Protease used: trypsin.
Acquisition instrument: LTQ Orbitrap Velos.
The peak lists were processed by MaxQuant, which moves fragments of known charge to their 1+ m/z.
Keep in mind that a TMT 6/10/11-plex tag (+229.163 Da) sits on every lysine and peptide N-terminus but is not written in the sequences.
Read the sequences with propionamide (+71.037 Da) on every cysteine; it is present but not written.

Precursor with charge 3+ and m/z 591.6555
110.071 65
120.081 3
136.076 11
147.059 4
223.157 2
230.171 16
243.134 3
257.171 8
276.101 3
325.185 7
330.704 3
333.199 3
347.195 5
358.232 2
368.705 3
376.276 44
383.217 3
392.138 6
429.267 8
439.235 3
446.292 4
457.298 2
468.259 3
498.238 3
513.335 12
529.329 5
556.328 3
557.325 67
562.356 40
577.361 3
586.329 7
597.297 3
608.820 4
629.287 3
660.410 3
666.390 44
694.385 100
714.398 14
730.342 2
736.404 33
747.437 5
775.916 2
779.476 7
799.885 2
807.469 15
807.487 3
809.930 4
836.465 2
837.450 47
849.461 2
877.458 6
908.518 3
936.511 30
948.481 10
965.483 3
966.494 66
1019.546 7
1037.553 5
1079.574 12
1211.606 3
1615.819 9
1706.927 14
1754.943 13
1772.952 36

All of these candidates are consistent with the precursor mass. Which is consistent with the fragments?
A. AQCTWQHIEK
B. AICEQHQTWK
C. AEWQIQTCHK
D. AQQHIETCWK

Answer: D, AQQHIETCWK. How many b and y ions match? 2 for A, 3 for B, 3 for C and 15 for D.

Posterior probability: 0.99
Annotation: 376.276 [y1+], 562.356 [y2+], 736.404 [y3+], 368.705 [y3++], 837.450 [y4+], 966.494 [y5+], 1079.574 [y6+], 608.820 [y7++], 429.267 [b2+], 557.325 [b3+], 694.385 [b4+], 807.469 [b5+], 936.511 [b6+], 1037.553 [b7+], 1211.606 [b8+], 948.481 [y5-H2O+], 1019.546 [b7-H2O+], 597.297 [b8-H2O++], 529.329 [a3+], 666.390 [a4+], 779.476 [a5+], 908.518 [a6+], 1772.952 [p+], 243.134 [int(IE)], 276.101 [int(TC)], 110.071 [imm. H], 230.171 [intact tag]